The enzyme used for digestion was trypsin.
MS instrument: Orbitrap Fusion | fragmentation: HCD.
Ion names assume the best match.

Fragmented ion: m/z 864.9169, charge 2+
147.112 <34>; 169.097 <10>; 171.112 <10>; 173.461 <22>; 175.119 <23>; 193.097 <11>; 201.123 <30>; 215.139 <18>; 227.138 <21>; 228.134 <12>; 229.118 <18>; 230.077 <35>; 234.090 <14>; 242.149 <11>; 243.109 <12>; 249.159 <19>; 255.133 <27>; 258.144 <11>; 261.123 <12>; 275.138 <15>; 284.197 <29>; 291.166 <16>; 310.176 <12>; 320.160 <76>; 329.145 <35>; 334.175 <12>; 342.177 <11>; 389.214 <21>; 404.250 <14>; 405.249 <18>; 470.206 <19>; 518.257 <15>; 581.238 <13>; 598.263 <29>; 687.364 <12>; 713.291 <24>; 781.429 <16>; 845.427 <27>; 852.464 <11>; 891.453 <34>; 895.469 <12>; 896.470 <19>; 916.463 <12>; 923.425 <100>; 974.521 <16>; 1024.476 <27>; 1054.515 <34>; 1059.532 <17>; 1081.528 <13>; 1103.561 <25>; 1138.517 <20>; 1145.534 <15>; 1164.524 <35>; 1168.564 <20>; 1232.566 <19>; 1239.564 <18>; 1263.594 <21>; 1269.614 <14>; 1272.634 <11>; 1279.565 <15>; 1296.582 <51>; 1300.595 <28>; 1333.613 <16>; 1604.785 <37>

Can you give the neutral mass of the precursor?
In daltons, 1727.819, from (m/z − 1.00728) × 2.

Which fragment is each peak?
147.112 (y1 +K), 310.176 (y2 +Y), 470.206 (y3 +C[Carbamidomethyl]), 598.263 (y4 +Q), 713.291 (y5 +D), 923.425 (y7 +PI), 1024.476 (y8 +T), 1138.517 (y9 +N), 1239.564 (y10 +T), 1296.582 (y11 +G), 320.160 (b3 +VGY), 581.238 (y4-NH3), 1279.565 (y11-NH3), 334.175 (int GYL)

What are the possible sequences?
VGYLGTNTPIDQC[Carbamidomethyl]YK
Posterior probability: 0.99

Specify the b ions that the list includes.
b3.

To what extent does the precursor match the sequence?
Theory gives m/z 864.9167; the error is then +0.2 ppm.

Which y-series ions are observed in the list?
y1, y2, y3, y4, y5, y7, y8, y9, y10 and y11.

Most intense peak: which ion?
The peak at m/z 923.425 is y7: the last 7 residues (PIDQCYK), charge 1+.